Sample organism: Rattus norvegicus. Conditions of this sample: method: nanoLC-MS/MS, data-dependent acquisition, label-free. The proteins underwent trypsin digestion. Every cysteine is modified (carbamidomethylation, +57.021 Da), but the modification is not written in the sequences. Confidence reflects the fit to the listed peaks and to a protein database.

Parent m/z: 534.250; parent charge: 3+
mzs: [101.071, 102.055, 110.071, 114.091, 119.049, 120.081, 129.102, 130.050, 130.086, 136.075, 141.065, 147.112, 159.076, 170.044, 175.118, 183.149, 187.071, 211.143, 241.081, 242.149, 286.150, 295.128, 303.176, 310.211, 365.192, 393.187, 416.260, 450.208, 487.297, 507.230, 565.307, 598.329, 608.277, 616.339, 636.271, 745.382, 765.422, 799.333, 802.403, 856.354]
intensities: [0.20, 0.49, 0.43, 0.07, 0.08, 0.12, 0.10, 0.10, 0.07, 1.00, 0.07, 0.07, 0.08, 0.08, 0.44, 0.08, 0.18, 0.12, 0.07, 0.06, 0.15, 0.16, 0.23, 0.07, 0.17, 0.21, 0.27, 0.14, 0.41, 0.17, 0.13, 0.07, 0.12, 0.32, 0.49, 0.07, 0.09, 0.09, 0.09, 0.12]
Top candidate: [Formyl]-IGGHGGEYGEEALQR (probable, 90%)
Elemental formula: C67H101N21O25
Monoisotopic mass: 1599.7277 Da
Share of listed intensity explained: 81%
Backbone bonds with an ion: 11 of 14
Residues the ladder does not order: I1-H4
What each peak is: imm Y 136.08, b7 636.27, imm E 102.06, y1 175.12, imm H 110.07, y4 487.30, y5 616.34, y3 416.26, y2 303.18, b4 393.19, imm Q 101.07, int(GE) 187.07, a4 365.19, b6 507.23, y2-NH3 286.15, b5 450.21, a7 608.28, b9 856.35, b8 799.33, y7 802.40, int(GE-CO) 159.08, y5-H2O 598.33, a1 114.09, y6 745.38, int(LQ) 242.15